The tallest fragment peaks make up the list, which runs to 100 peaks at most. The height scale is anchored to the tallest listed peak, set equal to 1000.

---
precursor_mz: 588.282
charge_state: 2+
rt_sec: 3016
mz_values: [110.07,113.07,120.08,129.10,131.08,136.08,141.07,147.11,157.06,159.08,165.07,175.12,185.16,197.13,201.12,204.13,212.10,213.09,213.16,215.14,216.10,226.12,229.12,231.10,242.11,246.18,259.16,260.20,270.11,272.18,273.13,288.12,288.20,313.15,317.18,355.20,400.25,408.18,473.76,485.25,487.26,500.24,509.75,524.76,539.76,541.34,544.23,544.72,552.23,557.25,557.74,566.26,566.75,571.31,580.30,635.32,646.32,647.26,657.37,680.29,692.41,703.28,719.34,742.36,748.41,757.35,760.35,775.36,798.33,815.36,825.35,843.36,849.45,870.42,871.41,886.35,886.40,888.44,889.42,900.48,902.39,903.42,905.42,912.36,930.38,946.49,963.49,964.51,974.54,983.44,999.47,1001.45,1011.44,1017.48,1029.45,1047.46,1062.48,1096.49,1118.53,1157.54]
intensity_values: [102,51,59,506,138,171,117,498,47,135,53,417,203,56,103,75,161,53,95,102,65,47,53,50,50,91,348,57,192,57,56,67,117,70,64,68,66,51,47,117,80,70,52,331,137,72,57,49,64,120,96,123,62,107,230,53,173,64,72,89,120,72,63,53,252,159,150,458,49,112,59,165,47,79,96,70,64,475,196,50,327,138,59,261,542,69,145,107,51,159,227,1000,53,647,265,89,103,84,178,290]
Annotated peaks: 147.11 [y1+ +K], 246.18 [y2+ +V], 775.36 [y6+], 888.44 [y7+ +L], 1017.48 [y8+ +E], 1118.53 [y9+ +T], 159.08 [b2+ +GT], 288.12 [b3+ +E], 552.23 [b5+ +LE[Cation:Na]], 680.29 [b6+ +Q], 930.38 [b8+ +YS], 1029.45 [b9+ +V], 129.10 [y1-H2O+], 757.35 [y6-H2O+], 870.42 [y7-H2O+], 871.41 [y7-NH3+], 999.47 [y8-H2O+], 500.24 [y8-H2O++], 141.07 [b2-H2O+], 270.11 [b3-H2O+], 912.36 [b8-H2O+], 1011.44 [b9-H2O+], 131.08 [a2+], 902.39 [a8+], 1001.45 [a9+], 136.08 [imm(Y)]
Putative peptide: GTELEQYSVK + a sodium ion in place of a proton (+21.982 Da) (site open)
Posterior probability: 0.90
Neutral mass: 1174.549 Da

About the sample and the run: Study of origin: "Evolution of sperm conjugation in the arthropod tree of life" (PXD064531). The digestion used trypsin. Source instrument: Orbitrap Fusion Lumos.